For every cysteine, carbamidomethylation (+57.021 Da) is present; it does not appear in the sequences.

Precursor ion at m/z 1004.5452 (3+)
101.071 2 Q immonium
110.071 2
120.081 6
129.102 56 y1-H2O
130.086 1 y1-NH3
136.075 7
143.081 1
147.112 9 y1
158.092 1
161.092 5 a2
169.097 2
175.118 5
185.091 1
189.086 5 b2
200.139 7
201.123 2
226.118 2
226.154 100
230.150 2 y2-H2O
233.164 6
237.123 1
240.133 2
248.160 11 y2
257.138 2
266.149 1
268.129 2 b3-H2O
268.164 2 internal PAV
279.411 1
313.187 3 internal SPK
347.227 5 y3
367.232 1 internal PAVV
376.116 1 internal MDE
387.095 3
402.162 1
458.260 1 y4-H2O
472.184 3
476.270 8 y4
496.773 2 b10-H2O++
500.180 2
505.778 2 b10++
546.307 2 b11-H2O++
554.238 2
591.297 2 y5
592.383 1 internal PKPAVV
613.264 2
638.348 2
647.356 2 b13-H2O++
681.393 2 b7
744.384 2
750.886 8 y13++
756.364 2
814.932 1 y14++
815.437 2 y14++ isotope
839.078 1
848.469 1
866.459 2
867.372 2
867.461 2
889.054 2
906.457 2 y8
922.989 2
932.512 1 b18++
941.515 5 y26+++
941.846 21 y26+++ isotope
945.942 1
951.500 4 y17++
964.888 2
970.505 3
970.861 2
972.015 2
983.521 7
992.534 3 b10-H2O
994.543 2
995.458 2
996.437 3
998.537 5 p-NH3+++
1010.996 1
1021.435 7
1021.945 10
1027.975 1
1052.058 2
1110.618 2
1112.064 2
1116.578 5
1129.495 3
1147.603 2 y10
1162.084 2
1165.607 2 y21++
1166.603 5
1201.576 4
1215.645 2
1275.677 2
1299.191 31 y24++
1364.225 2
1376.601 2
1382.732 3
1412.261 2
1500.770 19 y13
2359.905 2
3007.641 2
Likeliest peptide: TSPKPAVVETVTTAKPQQIQALMDEVTK as its M+1 isotope (90%)
PTMs: none
Monoisotopic mass: 3009.6056 Da
Cleavages seen: 14 of 27
Protein match: Methionine--tRNA ligase, cytoplasmic (MARS1, P56192)
Position in protein: 824-851

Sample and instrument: Material from Homo sapiens was analysed. Experimental condition: method: strong cation exchange fractionation; extract: strong cation exchange peptide fraction; fraction: SCX fraction X. The digest was prepared with trypsin. Acquired with HCD fragmentation.